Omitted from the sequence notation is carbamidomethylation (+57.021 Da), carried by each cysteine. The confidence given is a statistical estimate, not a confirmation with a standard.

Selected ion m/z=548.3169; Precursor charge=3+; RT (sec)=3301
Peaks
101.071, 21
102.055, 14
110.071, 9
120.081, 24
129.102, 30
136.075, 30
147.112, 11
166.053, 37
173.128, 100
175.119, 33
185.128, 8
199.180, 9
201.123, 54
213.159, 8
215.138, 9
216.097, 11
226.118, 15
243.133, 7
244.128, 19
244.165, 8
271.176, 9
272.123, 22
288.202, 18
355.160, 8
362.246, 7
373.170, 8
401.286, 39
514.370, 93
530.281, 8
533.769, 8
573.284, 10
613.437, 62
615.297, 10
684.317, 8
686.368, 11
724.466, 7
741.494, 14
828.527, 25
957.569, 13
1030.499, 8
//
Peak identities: 175.119 = y1 +R, 288.202 = y2 +L, 401.286 = y3 +L, 514.370 = y4 +L, 613.437 = y5 +V, 741.494 = y6 +Q, 828.527 = y7 +S, 957.569 = y8 +E, 201.123 = b2 +TV, 573.284 = b5 +DKE, 686.368 = b6 +I, 1030.499 = b9 +ESQ, 271.176 = y2-NH3, 724.466 = y6-NH3, 173.128 = a2, 213.159 = internal VL, 215.138 = internal EI-CO, 216.097 = internal SQ, 243.133 = internal EI, 244.128 = internal DK, 355.160 = internal DKE-H2O, 373.170 = internal DKE, 101.071 = Imm-Q, 102.055 = Imm-E
Ranking:
1. TVDKEIESQVLLLR (firm)
Chemical formula: C72H127N19O24 | Theoretical neutral mass: 1641.9301 Da | Mass error: -0.8 ppm | Backbone bonds with an ion: 10 of 13 | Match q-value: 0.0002 | Order taken from the database: T1-V2, D3-E5

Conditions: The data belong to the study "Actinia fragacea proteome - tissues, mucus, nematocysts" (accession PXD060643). Sampled organism(s): Actinia fragacea. The proteins underwent trypsin digestion. Which instrument? Q Exactive HF.